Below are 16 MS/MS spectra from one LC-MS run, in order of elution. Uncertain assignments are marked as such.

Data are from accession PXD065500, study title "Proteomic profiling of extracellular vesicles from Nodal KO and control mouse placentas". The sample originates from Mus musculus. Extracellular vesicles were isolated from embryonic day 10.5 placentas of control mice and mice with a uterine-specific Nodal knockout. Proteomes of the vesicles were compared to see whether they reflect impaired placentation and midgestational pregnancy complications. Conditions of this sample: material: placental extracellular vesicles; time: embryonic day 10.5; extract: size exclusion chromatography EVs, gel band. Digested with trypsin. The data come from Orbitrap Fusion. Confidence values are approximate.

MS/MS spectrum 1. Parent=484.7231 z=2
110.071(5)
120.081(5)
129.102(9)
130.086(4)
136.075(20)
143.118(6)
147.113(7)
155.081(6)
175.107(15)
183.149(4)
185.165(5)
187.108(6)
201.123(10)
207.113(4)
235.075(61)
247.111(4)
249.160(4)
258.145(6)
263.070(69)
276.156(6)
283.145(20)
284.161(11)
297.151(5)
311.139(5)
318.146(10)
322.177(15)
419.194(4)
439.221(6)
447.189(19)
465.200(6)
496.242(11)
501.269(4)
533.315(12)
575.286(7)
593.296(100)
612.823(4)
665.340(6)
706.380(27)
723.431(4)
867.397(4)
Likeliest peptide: TC[+58.0055]IPGYEK (90%)
Precursor neutral mass: 967.432 Da
Ions assigned:
110.071(5) = none
120.081(5) = none
129.102(9) = y1-H2O
130.086(4) = y1-NH3
136.075(20) = imm. Y
143.118(6) = none
147.113(7) = y1
155.081(6) = int. PG
175.107(15) = none
183.149(4) = none
185.165(5) = none
187.108(6) = none
201.123(10) = none
207.113(4) = none
235.075(61) = a2
247.111(4) = none
249.160(4) = none
258.145(6) = y2-H2O
263.070(69) = b2
276.156(6) = y2
283.145(20) = none
284.161(11) = none
297.151(5) = y5^2
311.139(5) = none
318.146(10) = int. PGY
322.177(15) = none
419.194(4) = none
439.221(6) = y3
447.189(19) = int. PGYE
465.200(6) = none
496.242(11) = y4
501.269(4) = none
533.315(12) = none
575.286(7) = y5-H2O
593.296(100) = y5
612.823(4) = none
665.340(6) = none
706.380(27) = y6
723.431(4) = none
867.397(4) = y7

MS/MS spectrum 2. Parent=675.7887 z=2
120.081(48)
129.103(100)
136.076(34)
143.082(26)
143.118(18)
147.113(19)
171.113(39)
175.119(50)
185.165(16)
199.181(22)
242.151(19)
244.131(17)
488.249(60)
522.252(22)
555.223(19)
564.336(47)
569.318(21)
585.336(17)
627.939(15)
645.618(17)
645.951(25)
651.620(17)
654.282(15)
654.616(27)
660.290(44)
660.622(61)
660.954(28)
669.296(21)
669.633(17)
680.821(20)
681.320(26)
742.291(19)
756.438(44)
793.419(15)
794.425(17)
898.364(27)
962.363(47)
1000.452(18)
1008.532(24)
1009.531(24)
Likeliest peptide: IGAFGYM[+15.9949]EC[+58.0055]SAK (90%)
Precursor neutral mass: 1349.563 Da
Ions assigned:
120.081(48) = imm. F
129.103(100) = y1-H2O
136.076(34) = imm. Y
143.082(26) = none
143.118(18) = a2
147.113(19) = y1
171.113(39) = b2
175.119(50) = none
185.165(16) = none
199.181(22) = none
242.151(19) = b3
244.131(17) = none
488.249(60) = none
522.252(22) = none
555.223(19) = y9^2
564.336(47) = none
569.318(21) = none
585.336(17) = none
627.939(15) = none
645.618(17) = none
645.951(25) = none
651.620(17) = none
654.282(15) = none
654.616(27) = none
660.290(44) = none
660.622(61) = none
660.954(28) = none
669.296(21) = none
669.633(17) = none
680.821(20) = none
681.320(26) = none
742.291(19) = y6
756.438(44) = none
793.419(15) = none
794.425(17) = none
898.364(27) = y8-CH4SO
962.363(47) = y8
1000.452(18) = none
1008.532(24) = none
1009.531(24) = none

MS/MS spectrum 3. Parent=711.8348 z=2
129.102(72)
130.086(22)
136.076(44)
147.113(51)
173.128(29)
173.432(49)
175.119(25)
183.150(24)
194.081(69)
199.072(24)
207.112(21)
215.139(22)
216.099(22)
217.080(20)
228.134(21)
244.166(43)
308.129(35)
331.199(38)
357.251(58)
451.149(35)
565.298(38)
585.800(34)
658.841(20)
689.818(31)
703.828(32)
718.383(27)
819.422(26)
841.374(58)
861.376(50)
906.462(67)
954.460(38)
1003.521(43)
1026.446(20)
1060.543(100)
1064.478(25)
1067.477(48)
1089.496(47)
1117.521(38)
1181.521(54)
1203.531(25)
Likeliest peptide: AGLNC[+58.0055]STETMPIK (90%)
Precursor neutral mass: 1421.655 Da
Ions assigned:
129.102(72) = y1-H2O
130.086(22) = y1-NH3
136.076(44) = none
147.113(51) = y1
173.128(29) = none
173.432(49) = none
175.119(25) = none
183.150(24) = none
194.081(69) = none
199.072(24) = none
207.112(21) = none
215.139(22) = none
216.099(22) = none
217.080(20) = none
228.134(21) = none
244.166(43) = none
308.129(35) = none
331.199(38) = none
357.251(58) = y3
451.149(35) = none
565.298(38) = none
585.800(34) = none
658.841(20) = none
689.818(31) = none
703.828(32) = none
718.383(27) = y6
819.422(26) = y7
841.374(58) = none
861.376(50) = none
906.462(67) = y8
954.460(38) = none
1003.521(43) = none
1026.446(20) = none
1060.543(100) = none
1064.478(25) = none
1067.477(48) = y9
1089.496(47) = none
1117.521(38) = none
1181.521(54) = y10
1203.531(25) = none

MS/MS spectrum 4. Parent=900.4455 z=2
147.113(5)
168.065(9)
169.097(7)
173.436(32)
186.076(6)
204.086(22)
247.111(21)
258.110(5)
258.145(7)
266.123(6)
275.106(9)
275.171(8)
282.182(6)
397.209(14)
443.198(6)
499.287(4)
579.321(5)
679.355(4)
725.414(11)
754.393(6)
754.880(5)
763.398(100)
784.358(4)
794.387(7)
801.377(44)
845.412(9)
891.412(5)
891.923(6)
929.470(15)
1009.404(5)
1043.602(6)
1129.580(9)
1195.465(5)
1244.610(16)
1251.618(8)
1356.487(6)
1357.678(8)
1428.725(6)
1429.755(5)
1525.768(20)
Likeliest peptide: C[+58.0055]IPALDSLKPANEDQK (90%)
Precursor neutral mass: 1798.876 Da
Ions assigned:
147.113(5) = y1
168.065(9) = none
169.097(7) = int. PA
173.436(32) = none
186.076(6) = none
204.086(22) = none
247.111(21) = a2
258.110(5) = none
258.145(7) = y2-NH3
266.123(6) = none
275.106(9) = b2
275.171(8) = y2
282.182(6) = int. IPA
397.209(14) = int. PALD
443.198(6) = b4
499.287(4) = none
579.321(5) = none
679.355(4) = y12^2
725.414(11) = none
754.393(6) = y14-H2O^2
754.880(5) = none
763.398(100) = y14^2
784.358(4) = y7-NH3
794.387(7) = none
801.377(44) = y7
845.412(9) = none
891.412(5) = none
891.923(6) = precursor-NH3^2
929.470(15) = y8
1009.404(5) = none
1043.602(6) = none
1129.580(9) = y10
1195.465(5) = none
1244.610(16) = y11
1251.618(8) = none
1356.487(6) = none
1357.678(8) = y12
1428.725(6) = y13
1429.755(5) = none
1525.768(20) = none

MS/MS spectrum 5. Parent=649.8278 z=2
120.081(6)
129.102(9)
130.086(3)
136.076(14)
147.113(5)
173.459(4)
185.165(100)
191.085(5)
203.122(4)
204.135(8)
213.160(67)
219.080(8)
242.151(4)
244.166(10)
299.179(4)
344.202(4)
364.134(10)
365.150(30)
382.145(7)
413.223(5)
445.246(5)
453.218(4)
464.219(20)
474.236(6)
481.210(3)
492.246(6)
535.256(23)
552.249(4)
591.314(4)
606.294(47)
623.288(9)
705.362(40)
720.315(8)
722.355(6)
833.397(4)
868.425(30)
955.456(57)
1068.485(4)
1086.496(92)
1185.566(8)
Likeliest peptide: LVMSYVAAVC[+58.0055]GK (90%)
Precursor neutral mass: 1297.641 Da
Ions assigned:
120.081(6) = none
129.102(9) = y1-H2O
130.086(3) = y1-NH3
136.076(14) = imm. Y
147.113(5) = y1
173.459(4) = none
185.165(100) = a2
191.085(5) = int. MS-CO
203.122(4) = none
204.135(8) = y2
213.160(67) = b2
219.080(8) = int. MS
242.151(4) = int. VAA
244.166(10) = none
299.179(4) = none
344.202(4) = b3
364.134(10) = int. MSY-H2O
365.150(30) = y3
382.145(7) = int. MSY
413.223(5) = b4-H2O
445.246(5) = none
453.218(4) = none
464.219(20) = y4
474.236(6) = none
481.210(3) = int. VMSY
492.246(6) = none
535.256(23) = y5
552.249(4) = none
591.314(4) = none
606.294(47) = y6
623.288(9) = none
705.362(40) = y7
720.315(8) = none
722.355(6) = none
833.397(4) = none
868.425(30) = y8
955.456(57) = y9
1068.485(4) = y10-H2O
1086.496(92) = y10
1185.566(8) = y11

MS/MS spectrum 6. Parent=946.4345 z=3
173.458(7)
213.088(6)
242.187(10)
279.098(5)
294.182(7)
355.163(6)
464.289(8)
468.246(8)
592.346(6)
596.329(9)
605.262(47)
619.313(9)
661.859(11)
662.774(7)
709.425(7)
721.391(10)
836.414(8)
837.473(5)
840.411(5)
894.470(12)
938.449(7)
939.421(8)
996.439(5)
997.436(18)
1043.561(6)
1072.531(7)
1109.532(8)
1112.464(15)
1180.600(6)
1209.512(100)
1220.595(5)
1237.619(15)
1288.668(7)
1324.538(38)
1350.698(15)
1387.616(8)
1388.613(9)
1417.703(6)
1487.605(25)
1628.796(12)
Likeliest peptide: IKPEGAIQNNDGLYDPDC[+58.0055]DEQGLFK (90%)
Precursor neutral mass: 2836.282 Da
Ions assigned:
173.458(7) = none
213.088(6) = int. DP
242.187(10) = b2
279.098(5) = int. YD
294.182(7) = y2
355.163(6) = int. PEGA
464.289(8) = y4
468.246(8) = int. PEGAI
592.346(6) = y5
596.329(9) = none
605.262(47) = y10^2
619.313(9) = b12^2
661.859(11) = none
662.774(7) = y11^2
709.425(7) = b7
721.391(10) = y6
836.414(8) = y7
837.473(5) = none
840.411(5) = none
894.470(12) = none
938.449(7) = none
939.421(8) = none
996.439(5) = none
997.436(18) = y8
1043.561(6) = none
1072.531(7) = none
1109.532(8) = none
1112.464(15) = y9
1180.600(6) = b11
1209.512(100) = y10
1220.595(5) = b12-NH3
1237.619(15) = b12
1288.668(7) = none
1324.538(38) = y11
1350.698(15) = b13
1387.616(8) = none
1388.613(9) = none
1417.703(6) = none
1487.605(25) = y12
1628.796(12) = b15

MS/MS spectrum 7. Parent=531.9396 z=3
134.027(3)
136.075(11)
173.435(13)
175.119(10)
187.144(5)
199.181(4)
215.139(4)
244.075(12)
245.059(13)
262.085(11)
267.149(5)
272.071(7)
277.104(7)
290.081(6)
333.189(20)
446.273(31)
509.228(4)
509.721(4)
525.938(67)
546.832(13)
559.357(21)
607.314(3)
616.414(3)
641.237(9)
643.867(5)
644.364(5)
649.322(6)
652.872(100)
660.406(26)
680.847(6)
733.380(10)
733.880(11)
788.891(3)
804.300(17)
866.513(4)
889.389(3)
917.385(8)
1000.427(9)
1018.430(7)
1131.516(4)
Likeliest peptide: QC[+58.0055]PDRYLTLLSAR (90%)
Precursor neutral mass: 1592.797 Da
Ions assigned:
134.027(3) = none
136.075(11) = imm. Y
173.435(13) = none
175.119(10) = y1
187.144(5) = int. LT-CO
199.181(4) = none
215.139(4) = int. LT
244.075(12) = none
245.059(13) = none
262.085(11) = a2
267.149(5) = none
272.071(7) = b2-H2O
277.104(7) = none
290.081(6) = b2
333.189(20) = y3
446.273(31) = y4
509.228(4) = b8-H2O^2
509.721(4) = b8-NH3^2
525.938(67) = precursor-H2O^3
546.832(13) = y9^2
559.357(21) = y5
607.314(3) = none
616.414(3) = none
641.237(9) = b5-NH3
643.867(5) = y11-H2O^2
644.364(5) = y11-NH3^2
649.322(6) = none
652.872(100) = y11^2
660.406(26) = y6
680.847(6) = none
733.380(10) = y12^2
733.880(11) = y12^2+i
788.891(3) = none
804.300(17) = b6-NH3
866.513(4) = none
889.389(3) = none
917.385(8) = b7-NH3
1000.427(9) = none
1018.430(7) = b8-NH3
1131.516(4) = b9-NH3

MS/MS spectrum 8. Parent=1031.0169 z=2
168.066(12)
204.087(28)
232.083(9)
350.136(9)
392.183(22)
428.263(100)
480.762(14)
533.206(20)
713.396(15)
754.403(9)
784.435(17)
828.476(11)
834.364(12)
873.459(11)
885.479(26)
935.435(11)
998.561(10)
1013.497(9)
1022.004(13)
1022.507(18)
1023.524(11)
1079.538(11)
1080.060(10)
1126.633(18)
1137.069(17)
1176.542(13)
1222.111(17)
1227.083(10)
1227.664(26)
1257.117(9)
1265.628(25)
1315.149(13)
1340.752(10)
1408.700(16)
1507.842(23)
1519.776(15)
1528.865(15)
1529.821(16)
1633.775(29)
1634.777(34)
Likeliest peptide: KAC[+58.0055]GDSTLTQITAGLDPVGR (90%)
Precursor neutral mass: 2060.019 Da
Ions assigned:
168.066(12) = none
204.087(28) = none
232.083(9) = none
350.136(9) = none
392.183(22) = none
428.263(100) = y4
480.762(14) = none
533.206(20) = b5
713.396(15) = y7
754.403(9) = none
784.435(17) = y8
828.476(11) = none
834.364(12) = b8
873.459(11) = none
885.479(26) = y9
935.435(11) = b9
998.561(10) = y10
1013.497(9) = none
1022.004(13) = precursor-H2O^2
1022.507(18) = precursor-NH3^2
1023.524(11) = none
1079.538(11) = none
1080.060(10) = none
1126.633(18) = y11
1137.069(17) = none
1176.542(13) = b11
1222.111(17) = none
1227.083(10) = none
1227.664(26) = y12
1257.117(9) = none
1265.628(25) = none
1315.149(13) = none
1340.752(10) = y13
1408.700(16) = none
1507.842(23) = none
1519.776(15) = none
1528.865(15) = y15
1529.821(16) = none
1633.775(29) = b16
1634.777(34) = b16+i

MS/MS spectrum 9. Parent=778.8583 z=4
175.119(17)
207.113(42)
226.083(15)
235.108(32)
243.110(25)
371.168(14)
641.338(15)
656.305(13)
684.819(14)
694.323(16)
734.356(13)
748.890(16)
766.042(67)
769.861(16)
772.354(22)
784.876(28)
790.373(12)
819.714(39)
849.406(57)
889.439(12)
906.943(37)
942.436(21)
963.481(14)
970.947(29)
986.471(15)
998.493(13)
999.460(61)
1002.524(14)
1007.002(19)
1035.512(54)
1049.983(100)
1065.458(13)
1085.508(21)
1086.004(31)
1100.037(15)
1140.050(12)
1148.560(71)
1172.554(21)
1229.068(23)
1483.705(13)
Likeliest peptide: NQQEGVC[+58.0055]PEGSIDNSPVKWC[+58.0055]ALSHLER (90%)
Precursor neutral mass: 3111.404 Da
Ions assigned:
175.119(17) = y1
207.113(42) = none
226.083(15) = b2-NH3
235.108(32) = none
243.110(25) = b2
371.168(14) = b3
641.338(15) = y5
656.305(13) = b6
684.819(14) = none
694.323(16) = none
734.356(13) = none
748.890(16) = y12^2
766.042(67) = y20^3
769.861(16) = none
772.354(22) = none
784.876(28) = none
790.373(12) = none
819.714(39) = y21^3
849.406(57) = none
889.439(12) = none
906.943(37) = y15^2
942.436(21) = none
963.481(14) = y16^2
970.947(29) = b18^2
986.471(15) = y8
998.493(13) = y17-NH3^2
999.460(61) = none
1002.524(14) = none
1007.002(19) = y17^2
1035.512(54) = y18^2
1049.983(100) = none
1065.458(13) = none
1085.508(21) = none
1086.004(31) = none
1100.037(15) = y19^2
1140.050(12) = y20-NH3^2
1148.560(71) = y20^2
1172.554(21) = y9
1229.068(23) = y21^2
1483.705(13) = none

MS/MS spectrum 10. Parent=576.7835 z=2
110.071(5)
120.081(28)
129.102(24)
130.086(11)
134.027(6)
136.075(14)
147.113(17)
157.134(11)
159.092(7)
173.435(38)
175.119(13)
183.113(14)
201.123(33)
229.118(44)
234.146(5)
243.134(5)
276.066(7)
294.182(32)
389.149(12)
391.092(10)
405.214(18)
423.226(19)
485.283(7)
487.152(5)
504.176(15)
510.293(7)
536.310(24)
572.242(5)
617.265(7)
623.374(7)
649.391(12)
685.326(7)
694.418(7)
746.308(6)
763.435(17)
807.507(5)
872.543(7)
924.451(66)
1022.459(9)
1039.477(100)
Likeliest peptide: IDC[+58.0055]NLLEFK (90%)
Precursor neutral mass: 1151.552 Da
Ions assigned:
110.071(5) = none
120.081(28) = imm. F
129.102(24) = y1-H2O
130.086(11) = y1-NH3
134.027(6) = none
136.075(14) = none
147.113(17) = y1
157.134(11) = none
159.092(7) = none
173.435(38) = none
175.119(13) = none
183.113(14) = none
201.123(33) = a2
229.118(44) = b2
234.146(5) = none
243.134(5) = int. LE
276.066(7) = int. C[+58.0055]N
294.182(32) = y2
389.149(12) = int. C[+58.0055]NL
391.092(10) = int. DC[+58.0055]N
405.214(18) = y3-H2O
423.226(19) = y3
485.283(7) = none
487.152(5) = b4-NH3
504.176(15) = b4
510.293(7) = none
536.310(24) = y4
572.242(5) = none
617.265(7) = b5
623.374(7) = none
649.391(12) = y5
685.326(7) = none
694.418(7) = none
746.308(6) = none
763.435(17) = y6
807.507(5) = none
872.543(7) = none
924.451(66) = y7
1022.459(9) = y8-NH3
1039.477(100) = y8

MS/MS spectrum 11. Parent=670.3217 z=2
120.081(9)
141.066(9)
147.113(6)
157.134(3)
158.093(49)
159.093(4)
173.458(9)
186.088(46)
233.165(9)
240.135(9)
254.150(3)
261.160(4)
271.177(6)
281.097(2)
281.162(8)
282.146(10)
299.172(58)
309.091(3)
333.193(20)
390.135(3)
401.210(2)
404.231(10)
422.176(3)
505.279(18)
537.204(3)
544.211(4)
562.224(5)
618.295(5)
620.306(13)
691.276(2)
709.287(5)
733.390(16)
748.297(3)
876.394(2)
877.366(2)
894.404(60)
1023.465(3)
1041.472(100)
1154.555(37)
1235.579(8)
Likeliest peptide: NALFC[+58.0055]LDTAWK (90%)
Precursor neutral mass: 1338.629 Da
Ions assigned:
120.081(9) = imm. F
141.066(9) = none
147.113(6) = y1
157.134(3) = none
158.093(49) = a2
159.093(4) = imm. W
173.458(9) = none
186.088(46) = b2
233.165(9) = int. LF-CO
240.135(9) = none
254.150(3) = none
261.160(4) = int. LF
271.177(6) = a3
281.097(2) = int. FC[+58.0055]-CO
281.162(8) = b3-H2O
282.146(10) = b3-NH3
299.172(58) = b3
309.091(3) = int. FC[+58.0055]
333.193(20) = y2
390.135(3) = int. C[+58.0055]LD
401.210(2) = int. LDTA
404.231(10) = y3
422.176(3) = int. LFC[+58.0055]
505.279(18) = y4
537.204(3) = int. FC[+58.0055]LD
544.211(4) = none
562.224(5) = none
618.295(5) = none
620.306(13) = y5
691.276(2) = none
709.287(5) = none
733.390(16) = y6
748.297(3) = none
876.394(2) = y7-H2O
877.366(2) = none
894.404(60) = y7
1023.465(3) = y8-H2O
1041.472(100) = y8
1154.555(37) = y9
1235.579(8) = none

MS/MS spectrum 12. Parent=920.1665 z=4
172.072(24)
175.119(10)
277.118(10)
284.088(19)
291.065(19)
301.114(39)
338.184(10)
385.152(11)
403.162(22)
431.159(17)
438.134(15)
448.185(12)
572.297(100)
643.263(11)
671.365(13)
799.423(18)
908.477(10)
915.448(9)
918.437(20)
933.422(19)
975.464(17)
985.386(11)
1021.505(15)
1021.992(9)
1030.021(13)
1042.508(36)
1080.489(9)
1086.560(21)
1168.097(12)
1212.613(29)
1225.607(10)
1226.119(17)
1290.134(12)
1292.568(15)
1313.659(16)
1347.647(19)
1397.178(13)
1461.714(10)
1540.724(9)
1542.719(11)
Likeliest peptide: GNEFFC[+58.0055]EVDEDYIQDKFNLTGLNEQVPHYR (90%)
Precursor neutral mass: 3676.637 Da
Ions assigned:
172.072(24) = b2
175.119(10) = y1
277.118(10) = int. EF
284.088(19) = b3-NH3
291.065(19) = int. C[+58.0055]E
301.114(39) = b3
338.184(10) = y2
385.152(11) = none
403.162(22) = none
431.159(17) = b4-NH3
438.134(15) = int. FC[+58.0055]E
448.185(12) = b4
572.297(100) = y4
643.263(11) = none
671.365(13) = y5
799.423(18) = y6
908.477(10) = y15^2
915.448(9) = none
918.437(20) = none
933.422(19) = none
975.464(17) = none
985.386(11) = none
1021.505(15) = y17-NH3^2
1021.992(9) = y17-NH3^2+i
1030.021(13) = y17^2
1042.508(36) = y8
1080.489(9) = none
1086.560(21) = y18^2
1168.097(12) = y19^2
1212.613(29) = y10
1225.607(10) = y20^2
1226.119(17) = y20^2+i
1290.134(12) = y21^2
1292.568(15) = none
1313.659(16) = y11
1347.647(19) = y22^2
1397.178(13) = y23^2
1461.714(10) = y24^2
1540.724(9) = none
1542.719(11) = none

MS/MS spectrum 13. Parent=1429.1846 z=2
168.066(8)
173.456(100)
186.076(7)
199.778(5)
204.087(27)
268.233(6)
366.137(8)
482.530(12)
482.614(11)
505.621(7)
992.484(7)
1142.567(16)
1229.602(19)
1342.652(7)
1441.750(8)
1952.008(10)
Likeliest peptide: ETTDTEQTPGQEVVLSPGTFMSVTFR (60%)
Precursor neutral mass: 2856.355 Da
Ions assigned:
168.066(8) = none
173.456(100) = none
186.076(7) = none
199.778(5) = none
204.087(27) = none
268.233(6) = none
366.137(8) = none
482.530(12) = none
482.614(11) = none
505.621(7) = none
992.484(7) = none
1142.567(16) = y10
1229.602(19) = y11
1342.652(7) = none
1441.750(8) = y13
1952.008(10) = y18

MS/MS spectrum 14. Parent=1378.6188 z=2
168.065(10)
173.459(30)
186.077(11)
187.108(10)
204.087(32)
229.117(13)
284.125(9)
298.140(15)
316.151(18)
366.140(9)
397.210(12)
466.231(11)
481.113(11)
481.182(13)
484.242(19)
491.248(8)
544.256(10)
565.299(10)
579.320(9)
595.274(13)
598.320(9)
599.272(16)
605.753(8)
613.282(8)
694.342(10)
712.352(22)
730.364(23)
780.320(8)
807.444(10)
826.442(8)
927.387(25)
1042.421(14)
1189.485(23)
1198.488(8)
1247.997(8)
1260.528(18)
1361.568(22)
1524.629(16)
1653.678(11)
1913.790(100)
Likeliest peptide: LDSVESVLPYEYTAFDFC[+58.0055]QASEGK (90%)
Precursor neutral mass: 2755.223 Da
Ions assigned:
168.065(10) = none
173.459(30) = none
186.077(11) = none
187.108(10) = y2-NH3
204.087(32) = none
229.117(13) = b2
284.125(9) = none
298.140(15) = b3-H2O
316.151(18) = b3
366.140(9) = none
397.210(12) = b4-H2O
466.231(11) = none
481.113(11) = none
481.182(13) = none
484.242(19) = none
491.248(8) = y5
544.256(10) = b5
565.299(10) = none
579.320(9) = none
595.274(13) = none
598.320(9) = none
599.272(16) = none
605.753(8) = none
613.282(8) = b6-H2O
694.342(10) = none
712.352(22) = b7-H2O
730.364(23) = b7
780.320(8) = y7
807.444(10) = none
826.442(8) = none
927.387(25) = y8
1042.421(14) = y9
1189.485(23) = y10
1198.488(8) = none
1247.997(8) = none
1260.528(18) = y11
1361.568(22) = y12
1524.629(16) = y13
1653.678(11) = y14
1913.790(100) = y16

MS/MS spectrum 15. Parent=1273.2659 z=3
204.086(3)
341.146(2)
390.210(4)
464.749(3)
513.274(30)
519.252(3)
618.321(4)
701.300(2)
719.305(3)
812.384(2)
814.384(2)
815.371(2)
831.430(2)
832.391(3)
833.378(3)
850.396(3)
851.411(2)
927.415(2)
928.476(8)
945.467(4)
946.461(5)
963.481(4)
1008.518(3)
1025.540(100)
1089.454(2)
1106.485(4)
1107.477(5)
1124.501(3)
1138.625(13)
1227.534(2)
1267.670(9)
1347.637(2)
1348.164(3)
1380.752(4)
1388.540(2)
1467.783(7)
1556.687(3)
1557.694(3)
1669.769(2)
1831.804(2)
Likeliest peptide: EQTYNTLLC[+58.0055]PQDTELQDNWSLELPPNVVEGSAR (90%)
Precursor neutral mass: 3816.776 Da
Ions assigned:
204.086(3) = none
341.146(2) = b3-H2O
390.210(4) = y4
464.749(3) = y9^2
513.274(30) = y10^2
519.252(3) = y5
618.321(4) = y6
701.300(2) = none
719.305(3) = b6-H2O
812.384(2) = none
814.384(2) = none
815.371(2) = none
831.430(2) = y8
832.391(3) = b7-H2O
833.378(3) = none
850.396(3) = b7
851.411(2) = b7+i
927.415(2) = none
928.476(8) = none
945.467(4) = b8-H2O
946.461(5) = b8-NH3
963.481(4) = b8
1008.518(3) = y10-NH3
1025.540(100) = y10
1089.454(2) = none
1106.485(4) = b9-H2O
1107.477(5) = b9-NH3
1124.501(3) = b9
1138.625(13) = y11
1227.534(2) = none
1267.670(9) = y12
1347.637(2) = none
1348.164(3) = none
1380.752(4) = y13
1388.540(2) = none
1467.783(7) = y14
1556.687(3) = none
1557.694(3) = none
1669.769(2) = none
1831.804(2) = none

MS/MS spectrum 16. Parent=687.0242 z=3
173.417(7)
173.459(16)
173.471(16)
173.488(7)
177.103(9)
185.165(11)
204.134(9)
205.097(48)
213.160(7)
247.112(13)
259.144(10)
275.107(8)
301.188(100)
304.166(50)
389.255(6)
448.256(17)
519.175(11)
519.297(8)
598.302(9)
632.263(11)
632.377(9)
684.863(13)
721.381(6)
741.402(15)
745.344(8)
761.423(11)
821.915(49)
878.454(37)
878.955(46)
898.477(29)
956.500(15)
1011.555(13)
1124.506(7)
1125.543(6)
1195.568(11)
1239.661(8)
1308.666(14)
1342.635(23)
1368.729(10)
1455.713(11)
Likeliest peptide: FGVIC[+58.0055]LEDLIHEIAFPGK (90%)
Precursor neutral mass: 2058.051 Da
Ions assigned:
173.417(7) = none
173.459(16) = none
173.471(16) = none
173.488(7) = none
177.103(9) = a2
185.165(11) = int. VI-CO
204.134(9) = y2
205.097(48) = b2
213.160(7) = int. VI
247.112(13) = int. IC[+58.0055]-CO
259.144(10) = none
275.107(8) = int. IC[+58.0055]
301.188(100) = y3
304.166(50) = b3
389.255(6) = none
448.256(17) = y4
519.175(11) = int. C[+58.0055]LED
519.297(8) = y5
598.302(9) = none
632.263(11) = none
632.377(9) = y6
684.863(13) = y12^2
721.381(6) = none
741.402(15) = y13^2
745.344(8) = none
761.423(11) = y7
821.915(49) = y14^2
878.454(37) = y15^2
878.955(46) = y15^2+i
898.477(29) = y8
956.500(15) = y17^2
1011.555(13) = y9
1124.506(7) = none
1125.543(6) = none
1195.568(11) = none
1239.661(8) = none
1308.666(14) = none
1342.635(23) = none
1368.729(10) = y12
1455.713(11) = none